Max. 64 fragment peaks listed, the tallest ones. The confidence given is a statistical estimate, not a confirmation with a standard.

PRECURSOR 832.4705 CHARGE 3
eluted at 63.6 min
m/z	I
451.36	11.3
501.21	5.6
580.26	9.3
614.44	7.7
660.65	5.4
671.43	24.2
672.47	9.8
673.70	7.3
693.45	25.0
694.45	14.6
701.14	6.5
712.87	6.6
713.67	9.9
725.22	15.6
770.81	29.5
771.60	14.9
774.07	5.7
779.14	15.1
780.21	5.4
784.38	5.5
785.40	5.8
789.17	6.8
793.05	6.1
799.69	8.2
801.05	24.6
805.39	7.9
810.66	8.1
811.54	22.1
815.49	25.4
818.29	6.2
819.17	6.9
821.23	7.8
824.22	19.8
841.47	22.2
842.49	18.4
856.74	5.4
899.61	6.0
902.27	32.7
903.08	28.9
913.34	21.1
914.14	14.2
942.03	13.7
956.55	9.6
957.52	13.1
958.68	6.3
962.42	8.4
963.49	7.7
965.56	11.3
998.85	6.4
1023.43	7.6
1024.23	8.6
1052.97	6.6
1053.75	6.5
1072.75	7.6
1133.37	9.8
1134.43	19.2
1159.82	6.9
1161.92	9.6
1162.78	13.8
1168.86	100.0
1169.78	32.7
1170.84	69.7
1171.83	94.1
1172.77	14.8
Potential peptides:
1) (tmtpro)-SSTIPAMK(tmtpro)DDGIGYK(tmtpro) (99%)
Mods: a TMTpro tag on the N-terminus, a TMTpro tag on K8 and a TMTpro tag on K15 | Chemical formula: C92[13C]21H186N20[15N]6O33S | Calculated mass: 2494.3923 Da | Cleavages seen: 9 of 14 | Organism: Homo sapiens | Precursor neutral mass: 2494.390 Da | Order not fixed by the main ion series: S1-T3, P5-K8
Annotated peaks: 451.36 y1; 580.26 b3; 614.44 y2; 671.43 y3; 672.47 y3 isotope; 693.45 b4; 694.45 b4 isotope; 712.87 b8++; 770.81 b9++; 784.38 y4; 841.47 y5; 856.74 b11++; 902.27 y11++; 913.34 b12++; 956.55 y6

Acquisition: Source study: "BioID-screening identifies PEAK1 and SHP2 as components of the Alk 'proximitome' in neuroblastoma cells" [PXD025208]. Species of origin: Homo sapiens. The sample: strain: neuroblastoma cell line expressing inducible ALK-BirA*; material: cells; extract: streptavidin pull-down of biotinylated proteins. The proteins were cleaved with trypsin. Spectra from Orbitrap Fusion Lumos, fragmentation method CID. Fragments were measured at unit resolution, so match them within 0.5 m/z.